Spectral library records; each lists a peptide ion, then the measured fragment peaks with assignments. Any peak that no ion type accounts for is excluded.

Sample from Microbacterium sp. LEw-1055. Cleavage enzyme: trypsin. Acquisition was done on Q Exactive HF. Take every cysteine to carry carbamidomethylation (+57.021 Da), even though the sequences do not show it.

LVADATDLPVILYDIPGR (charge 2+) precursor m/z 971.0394
	175.119;7 "y1"
	185.165;46 "a2"
	187.071;9 "int AD"
	197.129;8 "int PV"
	213.159;34 "b2"
	288.119;9 "int DAT"
	329.194;40 "y3"
	442.277;62 "y4"
	686.334;6 "b7"
	720.367;9 "y6"
	833.449;6 "y7"
	946.534;7 "y8"
	1142.662;100 "y10"
	1255.736;19 "y11"
	1370.764;11 "y12"
	1471.802;11 "y13"
Estimated confidence: near certain

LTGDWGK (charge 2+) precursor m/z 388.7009
	74.061;5 "imm. T"
	84.081;12 "imm. K-NH3"
	86.097;100 "imm. L/I"
	129.102;12 "y1-H2O"
	130.086;3 "y1-NH3"
	147.113;10 "y1"
	159.078;3 "int TG"
	159.092;25 "imm. W"
	186.125;5 "y2-H2O"
	187.108;2 "y2-NH3"
	187.144;12 "a2"
	204.135;18 "y2"
	215.140;2 "b2"
	274.103;2 "int TGD"
	562.263;5 "y5"
	663.312;2 "y6"
Estimated confidence: very likely
Runners-up: ITGDWGK - long shot

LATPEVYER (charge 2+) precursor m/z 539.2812
	84.045;23 "imm. E-H2O"
	86.097;100 "imm. L/I"
	157.133;71 "a2"
	175.119;40 "y1"
	185.128;79 "b2"
	199.107;15 "int TP"
	227.102;21 "int PE"
	566.290;46 "y4"
	695.342;14 "y5"
	792.394;41 "y6"
Estimated confidence: near certain